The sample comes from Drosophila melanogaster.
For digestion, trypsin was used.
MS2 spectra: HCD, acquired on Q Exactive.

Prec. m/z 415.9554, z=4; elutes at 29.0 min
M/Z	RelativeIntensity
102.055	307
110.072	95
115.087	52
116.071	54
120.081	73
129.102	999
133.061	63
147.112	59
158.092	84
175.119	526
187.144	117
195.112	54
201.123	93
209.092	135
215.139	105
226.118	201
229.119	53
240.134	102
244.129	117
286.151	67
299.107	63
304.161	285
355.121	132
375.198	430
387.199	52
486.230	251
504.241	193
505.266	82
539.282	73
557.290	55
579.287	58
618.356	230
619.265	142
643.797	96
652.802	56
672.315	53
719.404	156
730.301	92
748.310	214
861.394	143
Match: LDKEGEKLEDEAER
Confidence: secure, 99%
Chemical formula: C68H113N19O29; Calculated mass: 1659.7952 Da; Matched intensity: 51%; Bonds covered: 10 of 13; Source protein: IP09724p (Dmel\CG15877, Q9W019); Protein's organism: Drosophila melanogaster; Measured neutral mass: 1659.792 Da; Order not shown by the fragments: L1-D2, E4-E6
Fragment assignments:
175.119: y1
304.161: y2
375.198: y3
504.241: y4
619.265: y5
748.310: y6
861.394: y7
652.802: y11^2
229.119: b2
672.315: b6
579.287: b10^2
158.092: y1-NH3
286.151: y2-H2O
486.230: y4-H2O
730.301: y6-H2O
201.123: a2
244.129: DK internal
102.055: imm E